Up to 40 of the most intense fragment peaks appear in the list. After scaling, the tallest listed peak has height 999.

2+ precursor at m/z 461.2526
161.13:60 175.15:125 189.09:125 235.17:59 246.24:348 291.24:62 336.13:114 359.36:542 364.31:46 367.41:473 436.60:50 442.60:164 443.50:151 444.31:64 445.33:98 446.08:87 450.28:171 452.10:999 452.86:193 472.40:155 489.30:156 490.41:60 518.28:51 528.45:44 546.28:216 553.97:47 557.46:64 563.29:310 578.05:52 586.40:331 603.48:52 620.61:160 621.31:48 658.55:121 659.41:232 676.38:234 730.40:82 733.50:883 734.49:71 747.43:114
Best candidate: GMFNLIAR (prob. 0.99)
Modified residues: none | Formula: C41H68N12O10S | Monoisotopic mass: 920.4902 Da | Matched intensity: 75% | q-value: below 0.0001 | Observed mass: 920.491 Da | Stretches of unproven order: G1-M2
Peak labels:
* 161.13 = a2
* 175.15 = y1
* 189.09 = b2
* 246.24 = y2
* 336.13 = b3
* 359.36 = y3
* 367.41 = y6(2+)
* 450.28 = b4
* 452.10 = precursor-H2O(2+)
* 472.40 = y4
* 546.28 = b5-NH3
* 563.29 = b5
* 586.40 = y5
* 659.41 = b6-NH3
* 676.38 = b6
* 730.40 = b7-NH3
* 733.50 = y6
* 734.49 = y6 isotope
* 747.43 = b7

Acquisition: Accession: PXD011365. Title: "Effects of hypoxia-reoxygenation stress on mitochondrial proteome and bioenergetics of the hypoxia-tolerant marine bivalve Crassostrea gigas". The sample was sourced from Magallana gigas. Sample conditions: material: gill mitochondria; extract: phosphoprotein-enriched mitochondrial proteins. Peptides were generated by digestion with trypsin. MS2 resolution: low (0.5 m/z tolerance).